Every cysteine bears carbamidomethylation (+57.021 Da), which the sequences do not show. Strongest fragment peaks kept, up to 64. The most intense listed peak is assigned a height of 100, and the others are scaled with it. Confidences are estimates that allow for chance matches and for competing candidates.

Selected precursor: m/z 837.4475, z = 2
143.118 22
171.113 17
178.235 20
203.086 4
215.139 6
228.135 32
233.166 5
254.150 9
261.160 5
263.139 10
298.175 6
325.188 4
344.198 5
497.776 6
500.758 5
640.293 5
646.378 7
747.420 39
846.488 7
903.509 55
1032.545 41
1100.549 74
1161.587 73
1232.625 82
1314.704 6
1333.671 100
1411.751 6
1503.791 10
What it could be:
  AVGLTAEEGVTGGLRPF (confidence 0.99)
Modified residues: none; Chemical formula: C74H120N20O24; Precursor error: +1.2 ppm; Share of listed intensity explained: 77%; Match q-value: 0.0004; Measured neutral mass: 1672.880 Da; Residues whose order the peaks leave open: A1-V2, G12-R15, P16-F17
Labelled peaks: 143.118 is a2, 171.113 is b2, 215.139 is LT internal, 228.135 is b3, 263.139 is y2, 646.378 is y6, 747.420 is y7, 846.488 is y8, 903.509 is y9, 1032.545 is y10, 1161.587 is y11, 1232.625 is y12, 1333.671 is y13, 1411.751 is b15, 1503.791 is y15

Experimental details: Species listed for the study: Spodoptera frugiperda and Trichoplusia ni. Conditions of this sample: strain: High Five; material: cells; extract: tryptic peptides, high pH reversed-phase prefractionated; method: MaxQuant Andromeda peak list, HCD FTMS. Protease: trypsin. Multiply charged fragments may be listed at their singly charged m/z, since the data were charge-deconvoluted.